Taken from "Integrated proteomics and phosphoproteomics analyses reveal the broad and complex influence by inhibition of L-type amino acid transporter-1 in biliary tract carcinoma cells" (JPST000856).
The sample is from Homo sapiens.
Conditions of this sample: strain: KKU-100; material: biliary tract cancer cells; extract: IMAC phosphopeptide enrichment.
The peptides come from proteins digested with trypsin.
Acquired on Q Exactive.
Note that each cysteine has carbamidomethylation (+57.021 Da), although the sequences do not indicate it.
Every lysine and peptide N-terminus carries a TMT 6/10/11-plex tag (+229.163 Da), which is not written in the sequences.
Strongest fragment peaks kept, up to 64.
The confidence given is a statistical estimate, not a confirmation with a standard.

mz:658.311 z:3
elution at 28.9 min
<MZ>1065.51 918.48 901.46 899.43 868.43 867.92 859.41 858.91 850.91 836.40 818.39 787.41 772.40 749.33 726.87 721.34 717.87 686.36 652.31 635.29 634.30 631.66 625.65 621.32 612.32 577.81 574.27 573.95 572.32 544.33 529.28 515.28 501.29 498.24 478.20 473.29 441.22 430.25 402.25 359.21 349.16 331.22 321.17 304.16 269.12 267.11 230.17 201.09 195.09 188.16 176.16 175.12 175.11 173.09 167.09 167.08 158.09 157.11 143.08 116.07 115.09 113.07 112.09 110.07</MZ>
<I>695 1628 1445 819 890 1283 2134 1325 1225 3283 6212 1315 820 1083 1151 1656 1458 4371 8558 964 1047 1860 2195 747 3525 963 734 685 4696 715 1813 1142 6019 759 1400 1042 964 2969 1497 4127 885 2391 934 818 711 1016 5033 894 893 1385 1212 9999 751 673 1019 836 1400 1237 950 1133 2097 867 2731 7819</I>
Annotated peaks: y1 +R (175.12) | y2 +E (304.16) | y3 +H (441.22) | y4 +G (498.24) | y6 +PG (652.31) | b1 +E (359.21) | b2 +A (430.25) | b3 +A (501.29) | b4 +A (572.32) | b5 +N (686.36) | b6 +T (787.41) | b7 +N (901.46) | b8++ +R (529.28) | b9++ +P (577.81) | y1-H2O (157.11) | y1-NH3 (158.09) | y6-H2O (634.30) | y6-NH3 (635.29) | y7-H3PO4 (721.34) | y8-H3PO4 (818.39) | b10-H3PO4++ (612.32) | b13-H3PO4++ (717.87) | b15-H3PO4++ (850.91) | a1 (331.22) | a2 (402.25) | a3 (473.29) | a4 (544.33) | precursor-H3PO4+++ (625.65) | int. AA-CO (115.09) | int. AA (143.08) | int. GH-CO (167.09) | int. GH (195.09) | int. HE (267.11) | int. PGGH (349.16) | int. PGGHE (478.20) | imm(H) (110.07) | imm(R-NH3) (112.09) | intact tag (230.17)
Leading candidate: EAAANTNRPS(+79.97)PGGHER
Confidence in the match: 99%
Other candidates: none
Chemical formula: C74[13C]4H127N27[15N]O30P
Calculated mass: 1971.9115 Da
Explained intensity: 77%
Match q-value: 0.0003
Observed mass: 1971.911 Da